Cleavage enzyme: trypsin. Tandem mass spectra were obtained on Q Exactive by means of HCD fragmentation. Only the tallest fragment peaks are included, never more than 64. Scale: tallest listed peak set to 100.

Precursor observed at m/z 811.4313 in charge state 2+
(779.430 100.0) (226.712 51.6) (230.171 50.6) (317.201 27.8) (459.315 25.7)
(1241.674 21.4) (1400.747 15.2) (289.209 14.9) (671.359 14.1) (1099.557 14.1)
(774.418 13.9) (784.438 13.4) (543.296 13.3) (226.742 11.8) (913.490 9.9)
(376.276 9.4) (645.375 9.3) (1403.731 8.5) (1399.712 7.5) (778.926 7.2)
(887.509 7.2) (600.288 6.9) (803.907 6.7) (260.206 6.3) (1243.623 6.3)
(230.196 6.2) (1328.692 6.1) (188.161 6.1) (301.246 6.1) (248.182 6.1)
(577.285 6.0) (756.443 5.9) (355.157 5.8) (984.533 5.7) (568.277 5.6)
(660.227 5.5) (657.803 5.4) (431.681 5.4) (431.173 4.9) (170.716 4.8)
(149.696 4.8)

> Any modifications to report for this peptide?
Affirmative: a TMT 6/10/11-plex tag on the N-terminus, oxidation on M9 and a TMT 6/10/11-plex tag on K10.

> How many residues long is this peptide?
Peptide length = 10 residues.

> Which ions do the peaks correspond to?
- 376.276: y(1)
- 317.201: b(1)
- 543.296: b(3)
- 671.359: b(4)
- 784.438: b(5)
- 913.490: b(6)
- 984.533: b(7)
- 1099.557: b(8)
- 459.315: y(2)-CH4SO
- 645.375: y(4)-CH4SO
- 774.418: y(5)-CH4SO
- 887.509: y(6)-CH4SO
- 1241.674: y(9)-CH4SO
- 289.209: a(1)
- 756.443: a(5)
- 779.430: precursor-CH4SO++
- 355.157: int PEQ
- 230.171: tag ion

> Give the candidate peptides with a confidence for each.
[+229.1629]-SPEQIEADM[+15.9949]K[+229.1629]
Estimated probability: 90%
Not ruled out: none

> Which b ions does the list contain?
b1, b3, b4, b5, b6, b7 and b8.

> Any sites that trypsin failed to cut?
None present.

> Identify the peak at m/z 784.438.
The peak at m/z 784.438 belongs to b(5), i.e. the first 5 residues (SPEQI), charge 1+.

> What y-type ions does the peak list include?
y1.